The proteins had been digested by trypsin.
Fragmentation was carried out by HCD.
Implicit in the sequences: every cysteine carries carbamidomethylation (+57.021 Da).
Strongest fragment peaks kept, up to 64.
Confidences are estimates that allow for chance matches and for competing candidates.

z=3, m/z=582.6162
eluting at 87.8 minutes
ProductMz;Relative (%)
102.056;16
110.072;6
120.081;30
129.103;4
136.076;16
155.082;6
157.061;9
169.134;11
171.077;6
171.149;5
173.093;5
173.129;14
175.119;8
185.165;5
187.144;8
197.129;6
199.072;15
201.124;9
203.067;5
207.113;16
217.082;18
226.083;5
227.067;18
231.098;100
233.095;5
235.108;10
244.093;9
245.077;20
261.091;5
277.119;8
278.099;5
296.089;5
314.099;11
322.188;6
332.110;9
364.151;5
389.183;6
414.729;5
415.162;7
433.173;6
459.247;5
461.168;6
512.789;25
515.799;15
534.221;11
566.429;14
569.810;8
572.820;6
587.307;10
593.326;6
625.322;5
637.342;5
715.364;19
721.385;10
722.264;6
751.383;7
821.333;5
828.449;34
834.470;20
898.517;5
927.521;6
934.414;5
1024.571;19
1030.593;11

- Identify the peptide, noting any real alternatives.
  (ac)-SDSFENPVLQQHFR, 99%

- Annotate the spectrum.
  175.119 y1, 322.188 y2, 459.247 y3, 587.307 y4, 715.364 y5, 828.449 y6, 414.729 y6^2, 927.521 y7, 1024.571 y8, 512.789 y8^2, 569.810 y9^2, 751.383 y12^2, 245.077 b2, 332.110 b3, 722.264 b6, 625.322 y10-18^2, 227.067 b2-18, 314.099 b3-18, 461.168 b4-18, 102.056 a1, 217.082 a2, 169.134 internal-PV-28, 197.129 internal-PV, 203.067 internal-DS, 207.113 internal-SF-28, 226.083 internal-EN-18, 235.108 internal-SF, 244.093 internal-EN, 277.119 internal-FE, 364.151 internal-SFE, 110.072 imm H, 120.081 imm F

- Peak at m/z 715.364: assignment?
  That peak, m/z 715.364, is y5: the last 5 residues (QQHFR), charge 1+.

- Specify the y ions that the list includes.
  y1, y2, y3, y4, y5, y6, y7, y8, y9 and y12.